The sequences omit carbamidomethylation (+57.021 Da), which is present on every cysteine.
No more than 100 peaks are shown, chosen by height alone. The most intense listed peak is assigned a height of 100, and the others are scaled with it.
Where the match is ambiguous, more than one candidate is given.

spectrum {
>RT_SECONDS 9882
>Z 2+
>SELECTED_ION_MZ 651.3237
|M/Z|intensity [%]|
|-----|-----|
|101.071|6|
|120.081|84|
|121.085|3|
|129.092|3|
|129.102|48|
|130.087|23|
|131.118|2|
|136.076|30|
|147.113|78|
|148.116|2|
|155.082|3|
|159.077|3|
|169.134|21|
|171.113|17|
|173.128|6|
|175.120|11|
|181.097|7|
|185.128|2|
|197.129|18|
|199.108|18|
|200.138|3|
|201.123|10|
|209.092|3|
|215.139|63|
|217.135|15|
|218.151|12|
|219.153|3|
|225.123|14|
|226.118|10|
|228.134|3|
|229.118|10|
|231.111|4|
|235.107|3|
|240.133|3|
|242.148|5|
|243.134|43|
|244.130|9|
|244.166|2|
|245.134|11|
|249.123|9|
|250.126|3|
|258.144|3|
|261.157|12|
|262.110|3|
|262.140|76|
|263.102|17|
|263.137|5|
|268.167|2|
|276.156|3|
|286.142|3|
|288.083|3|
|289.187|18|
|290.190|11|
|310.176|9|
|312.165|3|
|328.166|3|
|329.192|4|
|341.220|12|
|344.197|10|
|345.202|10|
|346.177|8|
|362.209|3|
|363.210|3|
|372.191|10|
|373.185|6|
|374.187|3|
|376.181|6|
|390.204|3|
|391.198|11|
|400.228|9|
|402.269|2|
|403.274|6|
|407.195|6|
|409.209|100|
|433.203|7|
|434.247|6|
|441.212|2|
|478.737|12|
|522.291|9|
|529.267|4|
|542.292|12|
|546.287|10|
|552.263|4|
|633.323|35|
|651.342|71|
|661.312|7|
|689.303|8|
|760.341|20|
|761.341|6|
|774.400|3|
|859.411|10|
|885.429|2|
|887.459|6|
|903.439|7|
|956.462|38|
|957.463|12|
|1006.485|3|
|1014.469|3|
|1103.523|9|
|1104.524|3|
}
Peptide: TPFPVACEAPGR (prob. 0.99)
Formula: C57H88N16O17S
Calculated mass: 1300.6234 Da
Precursor error: +7.2 ppm
From protein: Zinc finger piccolo-type domain-containing protein (BSN, A0ABI7ZKT6)
Stretches of unproven order: T1-P2, P10-G11
Interpreted peaks: Imm-F at 120.08; y9 at 956.46; y7 at 760.34; b2 at 199.11; a2 at 171.11; y9 13C at 957.46; b5 at 542.29; y9^2 at 478.74; y1 at 175.12; y8 at 859.41; int. APG at 226.12; int. FPV at 344.20; y10 at 1103.52; y4 at 400.23; b3 at 346.18; y6 at 689.30; b2-H2O at 181.10; y7 13C at 761.34; y5 at 529.27; y10^2 at 552.26; y3 at 329.19; b3-H2O at 328.17; y3-NH3 at 312.17; Imm-F 13C at 121.09; y10 13C at 1104.52; int. PVA at 268.17
Probably mixed in: ASLQELDLGDNK [z=2] - y1 at 147.11; b2 at 159.08; y2 at 261.16; y3 at 376.18; y4 at 433.20; y5 at 546.29; y6 at 661.31; y7 at 774.40; y8 at 903.44

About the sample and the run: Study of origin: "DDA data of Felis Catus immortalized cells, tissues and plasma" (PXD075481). This sample is of Felis catus origin. Resource study building a PeptideAtlas of the domestic cat proteome from immortalized feline cell lines, several tissues and serum using DDA proteomics. Tissues come from a single healthy cat, acquired as technical replicate runs; the aim is identification coverage, not comparison between groups. Sample conditions: material: brain tissue; health: healthy. The peptides result from digestion with trypsin. MS instrument: Q Exactive HF | fragmentation: HCD.